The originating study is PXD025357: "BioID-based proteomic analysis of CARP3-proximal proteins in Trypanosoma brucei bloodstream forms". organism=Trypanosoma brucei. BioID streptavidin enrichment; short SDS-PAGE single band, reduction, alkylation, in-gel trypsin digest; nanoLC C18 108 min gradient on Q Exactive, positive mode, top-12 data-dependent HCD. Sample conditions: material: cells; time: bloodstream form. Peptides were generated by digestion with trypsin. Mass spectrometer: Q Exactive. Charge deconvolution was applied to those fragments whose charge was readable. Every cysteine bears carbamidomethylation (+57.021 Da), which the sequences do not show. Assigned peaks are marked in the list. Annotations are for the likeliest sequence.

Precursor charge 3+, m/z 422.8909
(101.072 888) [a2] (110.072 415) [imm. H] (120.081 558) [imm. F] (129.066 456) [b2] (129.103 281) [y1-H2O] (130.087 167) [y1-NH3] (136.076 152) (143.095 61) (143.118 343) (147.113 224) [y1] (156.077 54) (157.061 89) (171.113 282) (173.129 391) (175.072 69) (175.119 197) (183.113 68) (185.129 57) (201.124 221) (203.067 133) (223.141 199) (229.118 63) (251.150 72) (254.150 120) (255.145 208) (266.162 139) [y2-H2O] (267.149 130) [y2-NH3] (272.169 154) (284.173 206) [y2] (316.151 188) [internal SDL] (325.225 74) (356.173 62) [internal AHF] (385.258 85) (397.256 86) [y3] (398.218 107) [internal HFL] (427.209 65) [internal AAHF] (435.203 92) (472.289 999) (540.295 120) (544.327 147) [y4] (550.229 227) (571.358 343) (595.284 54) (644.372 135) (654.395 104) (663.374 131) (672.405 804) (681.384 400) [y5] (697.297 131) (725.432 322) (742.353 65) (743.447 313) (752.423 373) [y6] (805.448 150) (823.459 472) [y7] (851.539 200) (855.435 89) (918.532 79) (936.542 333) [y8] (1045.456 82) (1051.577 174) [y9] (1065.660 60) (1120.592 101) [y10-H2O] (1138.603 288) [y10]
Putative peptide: GASDLAAHFLHK 99%
PTMs: none
Calculated monoisotopic mass: 1265.6517 Da
Precursor error: -0.6 ppm
Intensity explained: 45%
Cleavages seen: 10 of 11
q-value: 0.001
Organism: Trypanosoma brucei